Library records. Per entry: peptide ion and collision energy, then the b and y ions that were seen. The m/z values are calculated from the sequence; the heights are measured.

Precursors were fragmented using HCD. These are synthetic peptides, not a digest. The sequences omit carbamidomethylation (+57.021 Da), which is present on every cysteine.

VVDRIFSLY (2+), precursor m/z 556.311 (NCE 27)
182.081 80 y1
199.144 10 b2
295.165 18 y2
365.716 2 b6++
382.197 4 y3
409.232 6 b7++
465.774 2 b8++
470.272 4 b4
529.266 2 y4
583.356 10 b5
730.425 27 b6
817.457 68 b7
913.478 40 y7
930.541 100 b8
1012.546 10 y8

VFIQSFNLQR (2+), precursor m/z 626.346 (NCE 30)
175.119 17 y1
247.144 83 b2
303.178 10 y2
360.228 9 b3
416.262 6 y3
446.735 5 y7++
488.287 3 b4
503.277 4 y8++
530.305 15 y4
677.373 25 y5
764.405 96 y6
892.464 100 y7
1005.548 65 y8
1152.616 8 y9

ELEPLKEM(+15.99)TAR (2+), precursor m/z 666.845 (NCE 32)
175.119 8 y1
243.134 38 b2
246.156 3 y2
347.204 4 y3
372.177 7 b3
376.192 10 y6++
432.734 7 y7++
481.260 100 y8++
494.239 7 y4
545.782 8 y9++
582.313 1 b5
602.324 5 y10++
623.282 21 y5
751.377 19 y6
864.461 7 y7
961.514 43 y8
1090.556 6 y9

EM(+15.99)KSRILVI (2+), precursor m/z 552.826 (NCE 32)
132.102 52 y1
231.170 60 y2
277.085 19 b2
324.660 6 b5++
381.202 14 b6++
437.744 27 b7++
487.279 32 b8++
488.305 18 y8++
613.440 11 y5
648.313 9 b5
700.472 71 y6
761.397 10 b6
828.567 100 y7
874.482 45 b7
973.550 24 b8

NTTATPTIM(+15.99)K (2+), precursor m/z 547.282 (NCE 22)
147.113 5 y1
216.098 88 b2
294.148 9 y2
317.146 10 b3
353.694 1 y6++
388.183 10 b4
407.232 2 y3
439.736 7 y8++
489.230 13 b5
490.260 9 y9++
605.333 59 y5
706.380 50 y6
777.417 61 y7
800.415 2 b8
878.465 100 y8
947.450 2 b9

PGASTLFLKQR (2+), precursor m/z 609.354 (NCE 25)
155.081 17 b2
175.119 33 y1
226.119 54 b3
303.178 34 y2
313.151 30 b4
414.198 16 b5
431.272 43 y3
496.798 20 y8++
527.282 26 b6
532.317 51 y9++
544.357 28 y4
560.827 84 y10++
674.351 17 b7
691.425 100 y5
787.435 16 b8
804.509 51 y6
905.557 52 y7
915.530 14 b9
992.589 42 y8
1043.588 14 b10
1120.647 35 y10

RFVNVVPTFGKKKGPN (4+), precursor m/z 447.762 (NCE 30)
133.061 5 y1
230.114 3 y2
259.148 2 b4++
287.135 3 y3
304.177 4 b2
358.542 4 y10+++
403.245 5 b3
415.230 4 y4
438.259 10 y8++
488.782 12 y9++
517.288 40 b4
530.801 2 b9++
537.309 100 y10++
543.325 4 y5
559.311 1 b10++
586.843 5 y11++
616.357 55 b5
636.377 1 y12++
671.420 1 y6
715.425 1 b6
728.441 6 y7
875.510 6 y8
976.557 3 y9

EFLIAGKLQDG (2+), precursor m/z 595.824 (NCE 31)
191.066 8 y2
277.118 79 b2
319.125 7 y3
390.202 41 b3
401.227 3 y8++
432.209 6 y4
503.286 4 b4
560.304 7 y5
574.324 2 b5
617.325 52 y6
688.362 100 y7
801.446 44 y8
872.524 2 b8
914.531 16 y9
1000.583 2 b9